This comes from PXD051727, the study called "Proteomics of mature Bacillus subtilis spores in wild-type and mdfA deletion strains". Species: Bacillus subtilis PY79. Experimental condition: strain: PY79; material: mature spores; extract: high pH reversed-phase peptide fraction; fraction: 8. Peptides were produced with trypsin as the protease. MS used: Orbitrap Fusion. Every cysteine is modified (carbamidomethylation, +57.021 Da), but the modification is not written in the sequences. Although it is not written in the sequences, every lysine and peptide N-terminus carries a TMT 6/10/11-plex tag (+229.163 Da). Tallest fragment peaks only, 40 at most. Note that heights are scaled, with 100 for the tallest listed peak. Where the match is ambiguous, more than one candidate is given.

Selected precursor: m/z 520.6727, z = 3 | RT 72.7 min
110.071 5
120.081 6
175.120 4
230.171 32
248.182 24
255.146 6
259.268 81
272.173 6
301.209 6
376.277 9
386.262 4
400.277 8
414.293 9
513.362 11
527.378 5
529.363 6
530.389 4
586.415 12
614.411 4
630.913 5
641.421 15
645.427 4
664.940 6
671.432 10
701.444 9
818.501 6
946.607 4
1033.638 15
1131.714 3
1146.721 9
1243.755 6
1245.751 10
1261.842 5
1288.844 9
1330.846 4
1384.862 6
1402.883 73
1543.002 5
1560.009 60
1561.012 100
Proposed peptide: ALLSGFLKPR
Estimated confidence: 99%
Alternatives: -
Modified residues: only the fixed ones; Theoretical neutral mass: 1558.9965 Da; Precursor error: -0.1 ppm; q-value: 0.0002; Source protein: D-3-phosphoglycerate dehydrogenase (serA, P35136)
Fragment matches:
175.120 → y1
272.173 → y2
946.607 → y6
1033.638 → y7
1146.721 → y8
301.209 → b1
414.293 → b2
527.378 → b3
614.411 → b4
671.432 → b5
818.501 → b6
1288.844 → b8
255.146 → y2-NH3
586.415 → a4
1560.009 → precursor
120.081 → immonium F
230.171 → intact tag
1561.012 → precursor isotope